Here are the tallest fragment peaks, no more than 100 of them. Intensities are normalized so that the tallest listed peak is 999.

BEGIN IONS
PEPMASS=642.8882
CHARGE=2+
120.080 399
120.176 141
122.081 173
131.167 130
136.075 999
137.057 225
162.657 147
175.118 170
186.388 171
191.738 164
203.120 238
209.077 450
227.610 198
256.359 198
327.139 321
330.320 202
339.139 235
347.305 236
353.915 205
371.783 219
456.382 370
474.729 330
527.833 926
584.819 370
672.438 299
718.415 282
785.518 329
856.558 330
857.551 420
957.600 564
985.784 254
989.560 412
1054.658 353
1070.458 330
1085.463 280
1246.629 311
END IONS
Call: MVPTALGITLIR (near certain)
PTMs: none; Chemical formula: C58H105N15O15S; Mass error: -1.3 ppm; Bond coverage: 6 of 11; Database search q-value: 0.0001; Precursor neutral mass: 1283.762 Da; Order not shown by the fragments: M1-V2, G7-I11
Ion assignments: 175.118 is y1, 203.120 is a2, 527.833 is y10^2, 672.438 is y6, 785.518 is y7, 856.558 is y8, 957.600 is y9, 1054.658 is y10

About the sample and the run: Sample organism: Arabidopsis thaliana. Recorded for this sample: strain: Col-0; extract: anti-YFP co-immunoprecipitate. Proteins were cut into peptides with trypsin. Mass spectrometer used: Q Exactive. These are deconvoluted peaks, so an ion of higher charge, the precursor included, can appear at its 1+ m/z.